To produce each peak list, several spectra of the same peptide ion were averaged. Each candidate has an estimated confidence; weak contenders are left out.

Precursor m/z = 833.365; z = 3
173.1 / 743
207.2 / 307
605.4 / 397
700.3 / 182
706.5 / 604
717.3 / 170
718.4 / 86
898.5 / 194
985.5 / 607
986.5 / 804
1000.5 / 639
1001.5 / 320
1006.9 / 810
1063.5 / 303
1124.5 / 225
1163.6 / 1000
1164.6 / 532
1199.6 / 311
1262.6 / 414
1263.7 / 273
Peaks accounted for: y9 = 1163.6, b2 = 173.1, y8 = 1000.5, y6 = 706.5, y9 iso1 = 1164.6, y10 = 1262.6, y5 = 605.4, y8 iso1 = 1001.5, y10 iso1 = 1263.7
ID: TAAYQNDDEDIVYMYTGYTHK (90%)
Theoretical neutral mass: 2497.0744 Da
Explained intensity: 55%
Backbone bonds with an ion: 6 of 20
Order not fixed by the main ion series: T1-A2, A3-I11, M14-Y15, G17-K21

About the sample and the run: organism=Zea mays. The experiment used HCD for fragmentation. Fragment tolerance: 0.5 m/z.